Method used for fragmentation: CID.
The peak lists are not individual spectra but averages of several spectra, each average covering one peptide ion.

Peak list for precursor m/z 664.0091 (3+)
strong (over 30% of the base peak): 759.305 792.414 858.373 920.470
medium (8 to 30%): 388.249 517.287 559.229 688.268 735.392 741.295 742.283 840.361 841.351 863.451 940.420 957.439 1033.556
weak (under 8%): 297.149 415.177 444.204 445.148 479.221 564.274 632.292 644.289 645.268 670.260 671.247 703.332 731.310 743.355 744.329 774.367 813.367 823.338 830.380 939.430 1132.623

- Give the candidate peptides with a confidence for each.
  NTVEDEAVVLGAGAFEVAAK
Certainty: very strong, 99%
Competing matches: none close

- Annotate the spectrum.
  y10 920.470; y8 792.414; b7 759.305; b8 858.373; y9 863.451; y11 1033.556; b8-NH3 841.351; b7-NH3 742.283; b7-H2O 741.295; b8-H2O 840.361; b9 957.439; b6 688.268; y7 735.392; y5 517.287; b9-NH3 940.420; b5 559.229; y4 388.249; b6-H2O 670.260; b9-H2O 939.430; y12 1132.623; a8 830.380; a7 731.310; internal EDEA 445.148; b6-NH3 671.247; b4 444.204; b3-H2O 297.149; internal DEAV 415.177

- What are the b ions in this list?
  b4, b5, b6, b7, b8 and b9.

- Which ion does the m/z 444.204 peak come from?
  The ion at m/z 444.204 is b4, corresponding to the first 4 residues (NTVE), charge 1+.

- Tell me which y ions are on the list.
  y4, y5, y7, y8, y9, y10, y11 and y12.